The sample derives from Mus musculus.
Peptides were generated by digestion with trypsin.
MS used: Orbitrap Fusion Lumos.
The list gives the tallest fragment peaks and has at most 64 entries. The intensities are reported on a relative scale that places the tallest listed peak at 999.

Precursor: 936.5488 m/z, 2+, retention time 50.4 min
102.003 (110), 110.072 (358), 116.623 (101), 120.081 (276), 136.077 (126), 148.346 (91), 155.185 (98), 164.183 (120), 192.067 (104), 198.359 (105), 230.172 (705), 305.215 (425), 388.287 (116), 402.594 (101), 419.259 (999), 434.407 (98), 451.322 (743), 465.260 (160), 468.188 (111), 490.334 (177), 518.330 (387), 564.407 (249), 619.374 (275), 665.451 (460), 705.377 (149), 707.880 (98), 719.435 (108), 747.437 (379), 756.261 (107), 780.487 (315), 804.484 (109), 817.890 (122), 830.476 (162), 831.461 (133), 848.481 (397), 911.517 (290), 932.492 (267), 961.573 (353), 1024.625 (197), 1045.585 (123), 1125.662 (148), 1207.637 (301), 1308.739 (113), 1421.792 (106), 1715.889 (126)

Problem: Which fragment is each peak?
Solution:
- 451.322: y1
- 564.407: y2
- 665.451: y3
- 780.487: y4
- 911.517: y5
- 1024.625: y6
- 1125.662: y7
- 419.259: b1
- 518.330: b2
- 619.374: b3
- 747.437: b4
- 848.481: b5
- 961.573: b6
- 1207.637: b8
- 1421.792: b10
- 830.476: b5-H2O
- 831.461: b5-NH3
- 490.334: a2
- 305.215: whole tag

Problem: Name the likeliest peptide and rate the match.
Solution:
#1 [+304.2071]-NVTQTLMDTLK[+304.2071]: 0.99

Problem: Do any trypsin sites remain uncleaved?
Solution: No site was missed.

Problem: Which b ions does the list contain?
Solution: b1, b2, b3, b4, b5, b6, b8 and b10.

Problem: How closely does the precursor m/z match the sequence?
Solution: m/z (calc) = 936.5414; error = +7.9 ppm.

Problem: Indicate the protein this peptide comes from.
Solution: Rab3 GTPase-activating protein non-catalytic subunit (Rab3gap2, Q8BMG7), residues 609 to 619.